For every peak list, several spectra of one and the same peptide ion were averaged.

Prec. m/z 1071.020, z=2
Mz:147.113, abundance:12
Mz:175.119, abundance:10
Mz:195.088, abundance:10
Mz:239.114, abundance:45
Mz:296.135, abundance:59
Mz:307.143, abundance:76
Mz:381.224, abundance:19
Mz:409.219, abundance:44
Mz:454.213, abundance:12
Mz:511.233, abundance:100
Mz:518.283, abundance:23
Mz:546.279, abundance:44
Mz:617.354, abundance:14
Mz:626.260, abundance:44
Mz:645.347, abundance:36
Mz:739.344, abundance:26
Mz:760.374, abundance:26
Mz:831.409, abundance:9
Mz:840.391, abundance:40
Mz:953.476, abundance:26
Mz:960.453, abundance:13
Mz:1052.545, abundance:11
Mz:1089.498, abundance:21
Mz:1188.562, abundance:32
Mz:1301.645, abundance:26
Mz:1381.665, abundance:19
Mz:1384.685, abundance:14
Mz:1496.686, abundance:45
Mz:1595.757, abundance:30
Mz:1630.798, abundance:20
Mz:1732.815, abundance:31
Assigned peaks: 147.11: y1 +K; 307.14: y2 +C[+57.0215]; 454.21: y3 +F; 511.23: y4 +G; 626.26: y5 +D; 739.34: y6 +L; 840.39: y7 +T; 953.48: y8 +L; 1052.55: y9 +V; 1381.67: y12 +AEE; 1496.69: y13 +D; 1595.76: y14 +V; 1732.82: y15 +H; 239.11: b2 +TH; 296.14: b3 +G; 409.22: b4 +L; 546.28: b5 +H; 645.35: b6 +V; 760.37: b7 +D; 831.41: b8 +A; 960.45: b9 +E; 1089.50: b10 +E; 1188.56: b11 +V; 1301.65: b12 +L; 1630.80: b15 +TLD; 1384.69: b13-18; 381.22: a4; 518.28: a5; 617.35: a6; 195.09: internal HG
Ranking:
1. THGLHVDAEEVLTLDGFC[+57.0215]K 99%
Modified residues: carbamidomethylation on C18
Calculated monoisotopic mass: 2140.0259 Da
Backbone bonds with an ion: 17 of 18
Organism: Escherichia coli
Residues whose order the peaks leave open: T1-H2

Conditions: Material from Escherichia coli was analysed. Fragmentation technique: HCD.